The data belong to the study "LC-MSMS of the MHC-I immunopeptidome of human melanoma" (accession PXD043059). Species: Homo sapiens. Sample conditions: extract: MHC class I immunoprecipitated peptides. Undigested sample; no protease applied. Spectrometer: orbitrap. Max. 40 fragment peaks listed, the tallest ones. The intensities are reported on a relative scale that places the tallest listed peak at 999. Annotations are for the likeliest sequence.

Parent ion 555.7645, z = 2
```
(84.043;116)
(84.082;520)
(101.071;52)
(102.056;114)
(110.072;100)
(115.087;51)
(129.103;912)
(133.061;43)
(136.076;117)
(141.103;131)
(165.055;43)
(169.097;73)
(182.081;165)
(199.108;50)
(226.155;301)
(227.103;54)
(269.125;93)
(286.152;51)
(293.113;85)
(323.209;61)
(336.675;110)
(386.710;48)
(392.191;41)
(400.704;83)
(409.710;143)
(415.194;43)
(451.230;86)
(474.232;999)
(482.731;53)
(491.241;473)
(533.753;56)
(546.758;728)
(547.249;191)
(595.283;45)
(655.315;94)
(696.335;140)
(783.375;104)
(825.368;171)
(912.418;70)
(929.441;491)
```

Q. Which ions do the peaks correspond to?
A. 84.043 (imm E-H2O), 101.071 (imm Q), 102.056 (a(1)), 136.076 (imm Y), 182.081 (y(1)), 269.125 (b(2)-NH3), 286.152 (b(2)), 293.113 (y(2)-H2O), 336.675 (b(5) 2+), 392.191 (b(6)-NH3 2+), 400.704 (b(6) 2+), 415.194 (b(3)), 482.731 (y(7)-NH3 2+), 491.241 (y(7) 2+), 546.758 (p-H2O 2+), 547.249 (p-NH3 2+), 595.283 (y(4)), 655.315 (b(5)-NH3), 696.335 (y(5)), 783.375 (b(6)-NH3), 825.368 (y(6)), 912.418 (b(7)-NH3), 929.441 (b(7))

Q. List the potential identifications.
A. ERETRQEY
Probability correct: 0.99
Competing matches: none

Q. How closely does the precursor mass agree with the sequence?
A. Taking 555.7624 as the calculated m/z, the error equals +3.9 ppm.

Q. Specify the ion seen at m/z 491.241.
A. The ion y(7) 2+ gives the peak at m/z 491.241; it corresponds to the last 7 residues (RETRQEY), charge 2+.

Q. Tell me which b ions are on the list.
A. b2, b3, b5, b6 and b7.